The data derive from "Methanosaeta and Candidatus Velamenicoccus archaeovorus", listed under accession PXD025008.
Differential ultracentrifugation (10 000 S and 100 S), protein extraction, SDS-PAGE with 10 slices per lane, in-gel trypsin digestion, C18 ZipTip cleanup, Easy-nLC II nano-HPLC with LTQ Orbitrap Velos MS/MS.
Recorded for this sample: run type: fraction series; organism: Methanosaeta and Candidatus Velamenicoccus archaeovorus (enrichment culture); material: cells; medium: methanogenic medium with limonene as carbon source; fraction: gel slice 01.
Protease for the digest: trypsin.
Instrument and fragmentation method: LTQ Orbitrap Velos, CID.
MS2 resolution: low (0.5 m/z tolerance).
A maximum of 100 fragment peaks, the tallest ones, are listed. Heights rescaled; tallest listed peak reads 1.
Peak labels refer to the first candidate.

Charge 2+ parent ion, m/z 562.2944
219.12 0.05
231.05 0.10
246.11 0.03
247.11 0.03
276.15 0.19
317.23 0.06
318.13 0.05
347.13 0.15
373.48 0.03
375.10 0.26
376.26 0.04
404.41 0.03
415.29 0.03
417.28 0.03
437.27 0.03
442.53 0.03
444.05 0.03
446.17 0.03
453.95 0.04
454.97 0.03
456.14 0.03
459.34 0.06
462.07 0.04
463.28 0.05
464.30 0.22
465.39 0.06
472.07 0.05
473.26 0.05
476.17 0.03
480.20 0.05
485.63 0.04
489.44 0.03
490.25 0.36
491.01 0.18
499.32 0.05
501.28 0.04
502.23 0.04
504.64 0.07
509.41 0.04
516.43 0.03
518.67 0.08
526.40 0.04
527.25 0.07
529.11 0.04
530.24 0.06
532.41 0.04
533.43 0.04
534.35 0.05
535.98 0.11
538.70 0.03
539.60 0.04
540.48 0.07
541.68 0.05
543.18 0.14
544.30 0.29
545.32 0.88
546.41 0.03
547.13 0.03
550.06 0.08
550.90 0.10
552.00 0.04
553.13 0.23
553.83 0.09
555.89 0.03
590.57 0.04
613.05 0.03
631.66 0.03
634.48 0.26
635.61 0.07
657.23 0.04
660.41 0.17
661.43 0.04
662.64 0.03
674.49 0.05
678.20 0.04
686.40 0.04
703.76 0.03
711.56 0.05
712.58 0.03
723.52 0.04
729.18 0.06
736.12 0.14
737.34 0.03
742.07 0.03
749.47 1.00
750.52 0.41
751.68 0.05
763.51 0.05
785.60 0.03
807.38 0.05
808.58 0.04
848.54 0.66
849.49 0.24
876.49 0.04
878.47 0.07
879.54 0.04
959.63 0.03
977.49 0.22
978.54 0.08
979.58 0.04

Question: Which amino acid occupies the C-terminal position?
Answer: Residue: lysine (K).

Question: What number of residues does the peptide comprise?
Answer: 11 residues in total.

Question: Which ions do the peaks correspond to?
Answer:
y3 +AVK 317.23
y4 +F 464.30
y6 +AV 634.48
y7 +D 749.47
y8 +V 848.54
b3 +SGM 276.15
b5 +VD 490.25
b7 +AV 660.41
b8 +F 807.38
b9 +A 878.47
b10 +V 977.49
b6-H2O 543.18
a4 347.13
y4 isotope 465.39
y6 isotope 635.61
b7 isotope 661.43
y7 isotope 750.52
y8 isotope 849.49
b9 isotope 879.54
b10 isotope 978.54

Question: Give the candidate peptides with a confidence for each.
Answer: SGMVDAVFAVK (confidence 99%)